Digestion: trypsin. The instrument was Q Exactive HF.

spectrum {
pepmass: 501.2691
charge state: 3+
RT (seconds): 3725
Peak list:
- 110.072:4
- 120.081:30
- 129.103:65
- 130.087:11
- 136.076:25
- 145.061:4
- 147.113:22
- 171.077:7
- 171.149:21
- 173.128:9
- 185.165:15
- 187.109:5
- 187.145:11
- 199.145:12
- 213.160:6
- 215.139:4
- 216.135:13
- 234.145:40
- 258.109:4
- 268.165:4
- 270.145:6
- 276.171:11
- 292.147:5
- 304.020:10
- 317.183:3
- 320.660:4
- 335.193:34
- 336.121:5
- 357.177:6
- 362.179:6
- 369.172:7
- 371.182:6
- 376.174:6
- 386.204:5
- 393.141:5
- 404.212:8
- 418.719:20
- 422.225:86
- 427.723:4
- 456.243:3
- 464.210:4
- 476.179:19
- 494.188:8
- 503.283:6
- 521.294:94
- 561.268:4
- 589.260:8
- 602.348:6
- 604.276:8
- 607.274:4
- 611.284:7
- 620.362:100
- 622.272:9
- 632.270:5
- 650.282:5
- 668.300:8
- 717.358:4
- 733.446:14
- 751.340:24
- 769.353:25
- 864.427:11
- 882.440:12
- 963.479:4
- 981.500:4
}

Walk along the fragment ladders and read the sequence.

The precursor's neutral mass is 1500.785 Da, given m/z 501.2691 and charge 3+.

The y-ion series, read from the C-terminus, with a start of 19.018 (water plus a proton):
y1 147.113: +128.095 = K
y2 234.145: +87.032 = S
y3 335.193: +101.048 = T
y4 422.225: +87.032 = S
y5 521.294: +99.069 = V
y6 620.362: +99.068 = V
y7 733.446: +113.084 = L/I
The whole peptide (MH+) lies 768.35 above the last y ion, matching a gap (residues unknown)

b series read N-terminus first; origin at a proton (1.007):
b2 276.171: +275.164 = a gap (could be F + K, in either order)
b? 611.284: +335.113 = a gap (residues unknown)
b? 668.300: +57.016 = G
b? 769.353: +101.053 = T
b? 882.440: +113.087 = L/I
b? 981.500: +99.060 = V

So far the sequence reads [275.164 Da][335.113 Da]GTLVVSTSK, with masses in place of the unread parts. Each L may be isoleucine.

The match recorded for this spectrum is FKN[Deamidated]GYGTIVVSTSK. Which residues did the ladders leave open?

FK weighs 275.163, for the gap of 275.164.
N[Deamidated]GY weighs 335.112, for the gap of 335.113.
The whole peptide comes to 1500.782 Da, against 1500.785 measured.

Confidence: 95%
Peak assignments:
120.08	immonium F
129.10	y1-H2O
130.09	y1-NH3
136.08	immonium Y
147.11	y1
171.15	int(VV-CO)
185.17	int(IV-CO)
187.11	int(VS)
187.15	int(TI-CO)
199.15	int(VV)
213.16	int(IV)
215.14	int(TI)
216.14	y2-H2O
234.15	y2
276.17	b2
317.18	y3-H2O
335.19	y3
336.12	int(N[Deamidated]GY)
376.17	b7-H2O^2
393.14	int(N[Deamidated]GYG)
404.21	y4-H2O
422.23	y4
503.28	y5-H2O
521.29	y5
602.35	y6-H2O
611.28	b5
620.36	y6
668.30	b6
733.45	y7
751.34	b7-H2O
769.35	b7
864.43	b8-H2O
882.44	b8
981.50	b9